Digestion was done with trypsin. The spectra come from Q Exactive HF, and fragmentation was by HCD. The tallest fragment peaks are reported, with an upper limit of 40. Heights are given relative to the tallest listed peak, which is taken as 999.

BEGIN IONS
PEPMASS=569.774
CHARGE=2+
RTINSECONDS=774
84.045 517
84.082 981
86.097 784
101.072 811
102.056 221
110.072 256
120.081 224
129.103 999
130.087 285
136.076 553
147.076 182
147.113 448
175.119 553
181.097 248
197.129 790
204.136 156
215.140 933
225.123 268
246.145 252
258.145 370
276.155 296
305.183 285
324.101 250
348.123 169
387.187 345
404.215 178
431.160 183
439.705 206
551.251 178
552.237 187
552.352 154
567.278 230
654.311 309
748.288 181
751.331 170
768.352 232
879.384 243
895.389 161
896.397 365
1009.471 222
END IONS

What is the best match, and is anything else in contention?
ELQNSYQEK [confident]

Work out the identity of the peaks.
ion	m/z
immonium E-H2O	84.045
immonium K-NH3	84.082
immonium L/I	86.097
immonium Q	101.072
a1	102.056
y1-H2O	129.103
y1-NH3	130.087
immonium Y	136.076
y1	147.113
a2	215.140
b2-H2O	225.123
y2-H2O	258.145
y2	276.155
y3-NH3	387.187
y3	404.215
y7-H2O²⁺	439.705
y4	567.278
y5	654.311
y6-NH3	751.331
y6	768.352
y7-NH3	879.384